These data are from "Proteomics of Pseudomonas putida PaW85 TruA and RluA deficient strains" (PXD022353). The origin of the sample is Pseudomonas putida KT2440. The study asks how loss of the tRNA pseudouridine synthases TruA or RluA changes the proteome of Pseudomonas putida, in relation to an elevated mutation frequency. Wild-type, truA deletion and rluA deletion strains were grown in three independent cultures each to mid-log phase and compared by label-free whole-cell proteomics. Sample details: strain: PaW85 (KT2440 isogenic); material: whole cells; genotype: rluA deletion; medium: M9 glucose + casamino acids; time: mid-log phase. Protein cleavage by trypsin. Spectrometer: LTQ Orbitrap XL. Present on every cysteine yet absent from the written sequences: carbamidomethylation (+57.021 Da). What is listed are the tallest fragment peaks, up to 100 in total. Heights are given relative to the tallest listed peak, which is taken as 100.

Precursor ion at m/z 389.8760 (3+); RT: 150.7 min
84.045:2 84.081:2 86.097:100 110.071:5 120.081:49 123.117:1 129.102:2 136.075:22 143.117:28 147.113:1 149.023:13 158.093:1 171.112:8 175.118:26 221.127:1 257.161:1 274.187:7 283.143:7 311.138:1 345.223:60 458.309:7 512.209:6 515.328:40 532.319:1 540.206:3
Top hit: YFGDGIGIAVR (99%)
Elemental formula: C54H82N14O15
Calculated monoisotopic mass: 1166.6084 Da
Error: -1.9 ppm
Bonds covered: 7 of 10
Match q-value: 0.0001
Organism: Pseudomonas putida
Measured neutral mass: 1166.606 Da
Stretches of unproven order: Y1-F2, G3-G5
Peak labels: 86.097 is imm(L/I), 345.223 is y3, 120.081 is imm(F), 515.328 is y5, 143.117 is internal GI-CO, 175.118 is y1, 136.075 is imm(Y), 171.112 is internal GI, 283.143 is a2, 274.187 is y2, 458.309 is y4, 512.209 is a5, 540.206 is b5, 158.093 is y1-NH3, 257.161 is y2-NH3, 311.138 is b2